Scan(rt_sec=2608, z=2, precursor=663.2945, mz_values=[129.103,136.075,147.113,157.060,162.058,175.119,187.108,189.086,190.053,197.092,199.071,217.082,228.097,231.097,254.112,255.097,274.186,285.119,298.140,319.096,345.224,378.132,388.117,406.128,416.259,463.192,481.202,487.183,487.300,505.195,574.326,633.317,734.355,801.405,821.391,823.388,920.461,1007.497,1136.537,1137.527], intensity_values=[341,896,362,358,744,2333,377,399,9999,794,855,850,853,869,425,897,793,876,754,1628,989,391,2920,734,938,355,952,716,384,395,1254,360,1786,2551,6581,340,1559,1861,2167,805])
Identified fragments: 175.119 y1, 274.186 y2, 345.224 y3, 416.259 y4, 487.300 y5, 574.326 y6, 734.355 y7, 821.391 y8, 920.461 y9, 1007.497 y10, 1136.537 y11, 190.053 b1, 319.096 b2, 406.128 b3, 505.195 b4, 255.097 b2-CH4SO, 388.117 b3-H2O, 487.183 b4-H2O, 162.058 a1, 378.132 a3, 187.108 internal-SV, 189.086 internal-ES-CO, 199.071 internal-ES-H2O, 217.082 internal-ES
Peptide call: [Acetyl]-M[Oxidation]ESVSC[Carbamidomethyl]SAAAVR
Assignment confidence: 0.99
Modified residues: acetylation on the N-terminus, oxidation on M1 and carbamidomethylation on C6 | Chemical formula: C51H88N16O21S2 | Monoisotopic mass: 1324.5751 Da | Intensity explained: 78% | Bonds covered: 11 of 11 | Protein: Tubulin-specific chaperone C (TBCC, Q15814) | Residues: 1-12 | Species: Homo sapiens | Precursor neutral mass: 1324.574 Da | Residues whose order the peaks leave open: none

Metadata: Organism(s): Homo sapiens. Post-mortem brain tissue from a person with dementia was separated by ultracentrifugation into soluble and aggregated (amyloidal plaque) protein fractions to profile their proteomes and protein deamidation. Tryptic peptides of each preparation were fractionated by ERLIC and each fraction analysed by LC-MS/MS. Enzyme: trypsin. Spectra were acquired by HCD fragmentation.